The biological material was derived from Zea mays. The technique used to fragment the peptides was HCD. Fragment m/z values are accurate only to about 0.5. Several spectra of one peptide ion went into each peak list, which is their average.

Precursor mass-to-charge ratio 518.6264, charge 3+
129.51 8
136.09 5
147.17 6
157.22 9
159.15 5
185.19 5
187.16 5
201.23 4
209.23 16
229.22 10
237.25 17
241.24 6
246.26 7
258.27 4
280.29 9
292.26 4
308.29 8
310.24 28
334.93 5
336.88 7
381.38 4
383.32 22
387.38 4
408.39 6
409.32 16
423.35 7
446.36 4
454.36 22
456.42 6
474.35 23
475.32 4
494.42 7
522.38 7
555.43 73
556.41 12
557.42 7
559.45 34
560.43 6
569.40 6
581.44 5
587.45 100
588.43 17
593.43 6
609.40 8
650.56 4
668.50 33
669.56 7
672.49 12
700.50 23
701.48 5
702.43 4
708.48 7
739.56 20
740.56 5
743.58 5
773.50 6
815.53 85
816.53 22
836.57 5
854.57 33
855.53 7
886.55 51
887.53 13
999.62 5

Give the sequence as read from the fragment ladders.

Precursor: m/z 518.6264; charge: 3+; neutral mass: 1552.857 Da.

Reading from the C-terminal end, the y series starts at water plus a proton (19.018):
y1 147.17: +128.15 = K/Q
y2 246.26: +99.09 = V
y3 383.32: +137.06 = H
y4 454.36: +71.04 = A
y5 555.43: +101.07 = T
y6 668.50: +113.07 = L/I
y7 739.56: +71.06 = A
y8 854.57: +115.01 = D
How far from the last y ion to MH+? 699.29 = an open gap

Reading the b ions from the N-terminus, with a proton (1.007) as the start:
b2 258.27: +257.26 = possibly A + W, or E + K/Q, or R + T
b3 387.38: +129.11 = E
b4 474.35: +86.97 = S
b5 587.45: +113.10 = L/I
b6 700.50: +113.05 = L/I
b7 815.53: +115.03 = D
b8 886.55: +71.02 = A
b9 999.62: +113.07 = L/I

What the steps support is <gap 257.26>ESLLDALTAHV(K/Q); they leave the rest open. Read L as L or I.

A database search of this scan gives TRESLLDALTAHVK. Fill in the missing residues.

TR weighs 257.149, for the gap of 257.26.
The whole peptide comes to 1552.857 Da, against 1552.857 measured.

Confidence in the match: 99%
What each peak is:
y1 147.17
y2-NH3 229.22
b2-NH3 241.24
y2 246.26
b2 258.27
y6²⁺ 334.93
y3 383.32
b3 387.38
b7²⁺ 408.39
a4 446.36
y4 454.36
b4 474.35
y5 555.43
y5 13C 556.41
a5 559.45
b5-H2O 569.40
b5 587.45
b5 13C 588.43
y6-H2O 650.56
y6 668.50
y6 13C 669.56
a6 672.49
b6 700.50
b6 13C 701.48
y7 739.56
y7 13C 740.56
b7 815.53
b7 13C 816.53
y8-H2O 836.57
y8 854.57
y8 13C 855.53
b8 886.55
b8 13C 887.53
b9 999.62